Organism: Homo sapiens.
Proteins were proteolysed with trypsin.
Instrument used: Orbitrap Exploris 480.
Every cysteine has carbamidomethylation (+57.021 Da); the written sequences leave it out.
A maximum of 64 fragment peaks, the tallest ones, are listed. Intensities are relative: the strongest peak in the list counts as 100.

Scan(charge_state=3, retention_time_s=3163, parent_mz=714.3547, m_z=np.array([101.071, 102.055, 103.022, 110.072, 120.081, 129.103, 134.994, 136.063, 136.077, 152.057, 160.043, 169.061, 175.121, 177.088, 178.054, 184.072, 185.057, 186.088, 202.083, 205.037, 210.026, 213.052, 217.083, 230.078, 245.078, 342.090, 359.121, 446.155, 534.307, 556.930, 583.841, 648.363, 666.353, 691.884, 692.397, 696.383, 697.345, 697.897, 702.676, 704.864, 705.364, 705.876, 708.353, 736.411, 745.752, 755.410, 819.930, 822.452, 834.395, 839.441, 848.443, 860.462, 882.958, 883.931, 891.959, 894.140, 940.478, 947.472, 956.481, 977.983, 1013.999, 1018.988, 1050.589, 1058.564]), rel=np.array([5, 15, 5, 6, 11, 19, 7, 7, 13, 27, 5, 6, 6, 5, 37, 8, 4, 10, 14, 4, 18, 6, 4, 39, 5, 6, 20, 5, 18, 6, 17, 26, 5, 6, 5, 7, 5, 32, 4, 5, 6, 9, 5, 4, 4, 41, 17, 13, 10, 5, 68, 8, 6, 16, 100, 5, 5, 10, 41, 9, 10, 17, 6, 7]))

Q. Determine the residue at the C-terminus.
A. R (arginine).

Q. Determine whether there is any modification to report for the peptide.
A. The answer is no.

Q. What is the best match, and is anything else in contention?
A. NDESGEDVEVPYVRYTIR - 0.99

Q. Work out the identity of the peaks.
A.
imm. E: 102.06
imm. Y: 136.08
y1: 175.12
a2: 202.08
b2-NH3: 213.05
internal ES: 217.08
b2: 230.08
internal DE: 245.08
b3: 359.12
b4: 446.16
y8++: 534.31
y9++: 583.84
y10++: 648.36
y11++: 697.90
y12++: 755.41
y13++: 819.93
y14-H2O++: 839.44
y14++: 848.44
y15-H2O++: 882.96
y15++: 891.96
y16-H2O++: 947.47
y16++: 956.48
y17++: 1014.00

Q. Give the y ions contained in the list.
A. y1, y8, y9, y10, y11, y12, y13, y14, y15, y16 and y17.